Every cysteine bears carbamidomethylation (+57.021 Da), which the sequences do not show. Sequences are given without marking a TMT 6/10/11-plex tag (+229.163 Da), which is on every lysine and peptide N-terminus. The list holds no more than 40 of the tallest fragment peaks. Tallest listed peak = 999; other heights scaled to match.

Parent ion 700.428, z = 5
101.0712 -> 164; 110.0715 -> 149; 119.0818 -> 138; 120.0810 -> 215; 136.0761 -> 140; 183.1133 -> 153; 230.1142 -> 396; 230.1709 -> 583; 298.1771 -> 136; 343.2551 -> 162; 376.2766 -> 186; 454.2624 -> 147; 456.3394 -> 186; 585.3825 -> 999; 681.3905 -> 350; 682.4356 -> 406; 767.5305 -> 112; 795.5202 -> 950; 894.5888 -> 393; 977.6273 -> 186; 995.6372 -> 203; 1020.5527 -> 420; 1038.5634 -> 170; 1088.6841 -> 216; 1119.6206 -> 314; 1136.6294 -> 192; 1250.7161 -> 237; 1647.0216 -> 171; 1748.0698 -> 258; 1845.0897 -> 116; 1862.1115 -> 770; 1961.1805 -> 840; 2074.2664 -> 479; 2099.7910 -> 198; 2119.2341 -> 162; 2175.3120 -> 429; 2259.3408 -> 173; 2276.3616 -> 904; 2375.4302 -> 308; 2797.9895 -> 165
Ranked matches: {"LLEPLVTQVTTLVNTNSKGPSNKK": 0.99}
Modified residues: only the fixed ones
Matched intensity: 74%
Bonds covered: 17 of 23
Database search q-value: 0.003
Species: Homo sapiens
Measured neutral mass: 3497.104 Da
Stretches of unproven order: N16-K18, G19-K23
Fragment annotation: {"Q immonium": 101.0712, "internal TQ": 230.1142, "whole tag": 230.1709, "b1": 343.2551, "y1": 376.2766, "b2": 456.3394, "b3": 585.3825, "b4": 682.4356, "a5": 767.5305, "b5": 795.5202, "b6": 894.5888, "b7-H2O": 977.6273, "b7": 995.6372, "y6": 1088.6841, "y9": 1647.0216, "y10": 1748.0698, "y11-NH3": 1845.0897, "y11": 1862.1115, "y12": 1961.1805, "y13": 2074.2664, "y14": 2175.3120, "y15-NH3": 2259.3408, "y15": 2276.3616, "y16": 2375.4302}

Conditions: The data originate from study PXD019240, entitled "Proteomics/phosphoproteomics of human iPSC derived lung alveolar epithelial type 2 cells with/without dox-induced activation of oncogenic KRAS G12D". The sample under study is from Homo sapiens. Recorded for this sample: strain: iPSC line with NKX2-1 GFP and SFTPC tdTomato reporters; material: iPSC-derived alveolar epithelial type 2 cells; genotype: doxycycline-inducible KRAS G12D in AAVS1; extract: whole proteome; tmt mix: doxycycline vs vehicle. Cleaved with trypsin. Tandem mass spectra were obtained on Q Exactive HF-X. The peak lists were processed by MaxQuant, which moves fragments of known charge to their 1+ m/z.